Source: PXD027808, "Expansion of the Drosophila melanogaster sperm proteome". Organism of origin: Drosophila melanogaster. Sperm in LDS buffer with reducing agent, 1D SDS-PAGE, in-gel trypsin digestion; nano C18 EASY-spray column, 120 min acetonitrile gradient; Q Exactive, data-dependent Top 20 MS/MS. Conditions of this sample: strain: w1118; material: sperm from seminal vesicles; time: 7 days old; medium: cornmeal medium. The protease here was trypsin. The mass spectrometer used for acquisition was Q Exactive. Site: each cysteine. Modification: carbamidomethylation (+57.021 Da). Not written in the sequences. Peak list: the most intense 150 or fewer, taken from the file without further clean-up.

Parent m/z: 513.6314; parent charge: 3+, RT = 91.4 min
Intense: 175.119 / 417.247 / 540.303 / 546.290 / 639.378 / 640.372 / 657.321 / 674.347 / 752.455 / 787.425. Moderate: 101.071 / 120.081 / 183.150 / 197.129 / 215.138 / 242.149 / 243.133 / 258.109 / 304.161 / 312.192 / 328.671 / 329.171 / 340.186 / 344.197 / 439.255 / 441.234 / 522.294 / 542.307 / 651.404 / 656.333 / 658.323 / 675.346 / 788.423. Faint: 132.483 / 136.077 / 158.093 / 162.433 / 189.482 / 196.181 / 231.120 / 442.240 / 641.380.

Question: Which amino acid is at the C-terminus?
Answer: R, that is, arginine.

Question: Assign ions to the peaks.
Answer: 175.119 y1 +R, 304.161 y2 +E, 417.247 y3 +I, 546.290 y4 +E, 674.347 y5 +Q, 787.425 y6 +L, 312.192 b3 +TPL, 441.234 b4 +E, 540.303 b5 +V, 639.378 b6 +V, 752.455 b7 +L, 158.093 y1-NH3, 656.333 y5-H2O, 657.321 y5-NH3, 328.671 y5-H2O^2, 522.294 b5-H2O, 215.138 int. LE-CO, 242.149 int. LQ, 243.133 int. LE, 258.109 int. QE, 340.186 int. PLE, 439.255 int. PLEV, 651.404 int. PLEVVL, 101.071 Imm-Q, 442.240 b4+i, 658.323 y5-NH3+i, 675.346 y5+i, 788.423 y6+i

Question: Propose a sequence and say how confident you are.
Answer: TPLEVVLLQEIER [99%]